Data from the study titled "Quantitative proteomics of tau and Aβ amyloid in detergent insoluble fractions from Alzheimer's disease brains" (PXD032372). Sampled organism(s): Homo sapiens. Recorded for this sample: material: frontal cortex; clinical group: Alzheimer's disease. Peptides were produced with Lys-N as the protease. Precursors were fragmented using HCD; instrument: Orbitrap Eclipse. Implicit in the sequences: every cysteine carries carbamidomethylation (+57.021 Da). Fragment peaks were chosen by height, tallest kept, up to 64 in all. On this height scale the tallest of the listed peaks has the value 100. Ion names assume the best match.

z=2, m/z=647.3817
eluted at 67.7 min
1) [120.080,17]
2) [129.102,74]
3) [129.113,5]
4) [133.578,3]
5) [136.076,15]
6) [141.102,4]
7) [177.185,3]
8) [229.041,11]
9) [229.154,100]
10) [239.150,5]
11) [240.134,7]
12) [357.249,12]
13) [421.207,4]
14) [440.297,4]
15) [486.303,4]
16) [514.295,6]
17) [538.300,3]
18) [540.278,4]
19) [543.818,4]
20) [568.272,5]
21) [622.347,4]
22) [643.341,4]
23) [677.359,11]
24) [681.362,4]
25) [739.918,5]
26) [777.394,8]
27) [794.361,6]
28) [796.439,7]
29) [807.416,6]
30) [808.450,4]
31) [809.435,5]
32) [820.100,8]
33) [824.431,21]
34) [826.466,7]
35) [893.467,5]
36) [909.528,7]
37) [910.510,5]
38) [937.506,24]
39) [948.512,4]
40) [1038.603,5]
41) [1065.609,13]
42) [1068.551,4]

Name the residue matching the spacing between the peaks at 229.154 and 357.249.
That is a gap of 128.095, so it matches lysine (K) (residue mass 128.095).

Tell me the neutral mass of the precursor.
1292.749 Da, obtained as 2 × (m/z − 1.00728).

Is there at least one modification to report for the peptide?
No, none to report.

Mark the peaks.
{"229.154": "y2 +PL", "357.249": "y3 +K", "514.295": "b5", "677.359": "b6 +Y", "824.431": "b7 +F", "937.506": "b8 +I", "1065.609": "b9 +K", "239.150": "b2-H2O", "240.134": "b2-NH3", "486.303": "a5", "421.207": "int SGLY", "120.080": "Imm-F", "136.076": "Imm-Y"}

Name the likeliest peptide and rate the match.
{"KQSGLYFIKPL": 0.99}

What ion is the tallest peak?
The peak at m/z 229.154 is assigned to y2, which represents the last 2 residues (PL), charge 1+.

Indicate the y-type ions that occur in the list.
y2 and y3.